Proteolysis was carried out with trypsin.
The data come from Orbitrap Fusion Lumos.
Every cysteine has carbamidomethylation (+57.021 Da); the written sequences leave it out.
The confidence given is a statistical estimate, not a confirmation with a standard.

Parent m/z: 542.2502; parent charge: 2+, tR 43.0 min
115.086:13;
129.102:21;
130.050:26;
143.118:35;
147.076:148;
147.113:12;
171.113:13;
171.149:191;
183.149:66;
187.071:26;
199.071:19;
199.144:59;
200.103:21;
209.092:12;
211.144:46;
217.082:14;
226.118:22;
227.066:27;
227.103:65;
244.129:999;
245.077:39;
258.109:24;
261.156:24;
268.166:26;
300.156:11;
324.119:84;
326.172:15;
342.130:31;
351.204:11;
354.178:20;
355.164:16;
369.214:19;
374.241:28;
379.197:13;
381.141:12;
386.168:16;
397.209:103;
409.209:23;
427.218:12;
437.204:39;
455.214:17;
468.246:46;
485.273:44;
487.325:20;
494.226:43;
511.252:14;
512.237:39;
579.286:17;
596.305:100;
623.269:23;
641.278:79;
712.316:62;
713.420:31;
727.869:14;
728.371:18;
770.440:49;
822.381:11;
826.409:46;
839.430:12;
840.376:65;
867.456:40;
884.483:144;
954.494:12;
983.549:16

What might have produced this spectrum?
EDPLGEAQPQ
Confidence in the match: 99%

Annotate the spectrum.
- 244.13: y2
- 147.08: y1
- 397.21: int(PLGE)
- 596.31: int(PLGEAQ)
- 324.12: b3-H2O
- 641.28: b6
- 183.15: int(PL-CO)
- 840.38: b8
- 227.10: y2-NH3
- 712.32: b7
- 211.14: int(PL)
- 468.25: int(PLGEA)
- 494.23: b5-H2O
- 437.20: b4-H2O
- 245.08: b2
- 512.24: b5
- 143.12: int(LG-CO)
- 342.13: b3
- 227.07: b2-H2O
- 130.05: y1-NH3
- 268.17: int(PLG)
- 187.07: int(GE)
- 258.11: int(GEA)
- 623.27: b6-H2O
- 226.12: y2-H2O
- 200.10: int(AQ)
- 354.18: y3-H2O
- 455.21: b4
- 355.16: y3-NH3
- 386.17: int(GEAQ)
- 326.17: int(DPL)
- 217.08: a2
- 171.11: int(LG)
- 427.22: a4
- 839.43: y8
- 300.16: int(LGE)